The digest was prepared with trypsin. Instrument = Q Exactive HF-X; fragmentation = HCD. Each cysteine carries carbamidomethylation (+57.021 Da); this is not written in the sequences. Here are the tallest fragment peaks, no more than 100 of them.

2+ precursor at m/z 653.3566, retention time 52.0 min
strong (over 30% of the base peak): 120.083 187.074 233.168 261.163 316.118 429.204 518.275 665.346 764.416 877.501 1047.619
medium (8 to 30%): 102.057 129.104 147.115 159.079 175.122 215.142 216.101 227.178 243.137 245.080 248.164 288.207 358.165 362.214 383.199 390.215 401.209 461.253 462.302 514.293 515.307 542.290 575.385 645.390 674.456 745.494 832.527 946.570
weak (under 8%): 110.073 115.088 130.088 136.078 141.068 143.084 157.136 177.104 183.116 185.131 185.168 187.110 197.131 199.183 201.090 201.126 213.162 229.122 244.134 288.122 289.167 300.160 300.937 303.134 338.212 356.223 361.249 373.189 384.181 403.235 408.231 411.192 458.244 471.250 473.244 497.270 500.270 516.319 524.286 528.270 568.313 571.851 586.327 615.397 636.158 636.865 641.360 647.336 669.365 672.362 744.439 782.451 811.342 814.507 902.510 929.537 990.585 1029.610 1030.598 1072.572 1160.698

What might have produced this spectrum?
ADEILVFGATGGR 0.99

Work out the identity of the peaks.
Imm-E at 102.057, Imm-F at 120.083, a2 at 159.079, y1 at 175.122, internal LV-CO at 185.168, b2 at 187.074, internal IL-CO at 199.183, internal LV at 213.162, internal EI-CO at 215.142, internal TGG at 216.101, internal IL at 227.178, internal EI at 243.137, internal DE at 245.080, a3 at 288.122, y3 at 289.167, b3 at 316.118, internal EIL-H2O at 338.212, internal EIL at 356.223, internal DEI at 358.165, y4-NH3 at 373.189, y4 at 390.215, a4 at 401.209, b4-H2O at 411.192, b4 at 429.204, y5 at 461.253, internal DEIL at 471.250, y6-H2O at 500.270, a5 at 514.293, y6 at 518.275, b5 at 542.290, b6 at 641.360, y7-H2O at 647.336, y7 at 665.346, y8 at 764.416, y9 at 877.501, y10 at 990.585
Another precursor seems to contribute: AAEDLEKEGISAEVIDLR, charge 3, m/z 653.35; its peaks: b2 at 143.084, y2 at 288.207, y3 at 403.235, y4 at 516.319, y6 at 744.439, y8 at 902.510